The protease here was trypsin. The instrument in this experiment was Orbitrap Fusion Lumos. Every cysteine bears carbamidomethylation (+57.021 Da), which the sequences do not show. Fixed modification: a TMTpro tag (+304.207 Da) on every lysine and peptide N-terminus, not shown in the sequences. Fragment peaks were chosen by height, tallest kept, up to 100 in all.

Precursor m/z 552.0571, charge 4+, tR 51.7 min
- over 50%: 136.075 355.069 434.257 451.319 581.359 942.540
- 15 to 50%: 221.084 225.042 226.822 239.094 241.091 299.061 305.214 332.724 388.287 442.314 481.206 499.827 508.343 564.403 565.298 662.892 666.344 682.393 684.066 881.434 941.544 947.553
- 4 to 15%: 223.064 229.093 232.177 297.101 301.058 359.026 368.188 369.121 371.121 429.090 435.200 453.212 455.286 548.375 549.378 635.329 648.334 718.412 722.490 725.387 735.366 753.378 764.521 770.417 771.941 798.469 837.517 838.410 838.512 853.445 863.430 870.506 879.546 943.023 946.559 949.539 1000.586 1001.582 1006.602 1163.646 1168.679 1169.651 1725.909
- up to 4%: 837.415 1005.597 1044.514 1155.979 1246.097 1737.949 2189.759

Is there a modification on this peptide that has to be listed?
No reportable modification.

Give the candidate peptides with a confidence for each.
EMTSQYYDKK
ID confidence: near certain
Lower-ranked matches: none found

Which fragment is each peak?
451.319 [y1], 136.075 [imm Y], 434.257 [b1], 581.359 [y4²⁺], 565.298 [b2], 499.827 [y3²⁺], 662.892 [y5²⁺], 666.344 [b3], 305.214 [cleaved tag], 881.434 [b5], 442.314 [y2²⁺], 648.334 [b3-H2O], 753.378 [b4], 735.366 [b4-H2O], 718.412 [y6-NH3²⁺], 853.445 [a5], 863.430 [b5-H2O]

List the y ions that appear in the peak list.
y1, y2, y3, y4 and y5.

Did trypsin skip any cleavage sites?
1 skipped, after K9.